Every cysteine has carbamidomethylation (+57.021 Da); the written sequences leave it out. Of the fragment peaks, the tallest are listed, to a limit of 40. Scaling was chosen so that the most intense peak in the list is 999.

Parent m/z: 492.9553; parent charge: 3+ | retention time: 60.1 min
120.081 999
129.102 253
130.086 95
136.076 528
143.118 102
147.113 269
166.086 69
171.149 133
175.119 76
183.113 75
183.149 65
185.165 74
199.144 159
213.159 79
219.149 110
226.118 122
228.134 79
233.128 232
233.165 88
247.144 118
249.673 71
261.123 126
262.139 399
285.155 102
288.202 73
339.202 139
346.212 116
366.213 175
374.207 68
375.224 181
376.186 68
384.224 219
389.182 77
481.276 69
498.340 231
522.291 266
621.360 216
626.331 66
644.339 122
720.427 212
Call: QVGVPYIVVFLN(+0.98)K, probability 99%
Mass error: +3.6 ppm | Explained intensity: 82% | Backbone bonds with an ion: 11 of 12 | Order not shown by the fragments: Q1-V2
Ion assignments: immonium F at 120.08, y_1-18 at 129.10, y_1-17 at 130.09, immonium Y at 136.08, y_1 at 147.11, int(VV-28) at 171.15, int(IV-28) at 185.17, int(VV) at 199.14, int(IV) at 213.16, int(VF-28) at 219.15, b_2 at 228.13, int(PY-28) at 233.13, int(VF) at 247.14, int(PY) at 261.12, y_2 at 262.14, b_3 at 285.16, int(VVF) at 346.21, b_4-18 at 366.21, int(PYI) at 374.21, y_3 at 375.22, int(FLN(+0.98)) at 376.19, b_4 at 384.22, b_5 at 481.28, y_4 at 522.29, y_5 at 621.36, b_6-18 at 626.33, b_6 at 644.34, y_6 at 720.43

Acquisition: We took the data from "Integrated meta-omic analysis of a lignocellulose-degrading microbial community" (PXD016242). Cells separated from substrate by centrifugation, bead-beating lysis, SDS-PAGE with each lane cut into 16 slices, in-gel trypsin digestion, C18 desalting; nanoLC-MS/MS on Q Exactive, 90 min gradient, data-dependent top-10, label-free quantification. Experimental condition: organism: SEM1b microbial consortium (Ruminiclostridium thermocellum, Coprothermobacter proteolyticus, Methanothermobacter thermautotrophicus and others); material: cells from culture; medium: spruce cellulose medium; time: 23 h. The digest was prepared with trypsin. MS2 spectra: HCD, acquired on Q Exactive.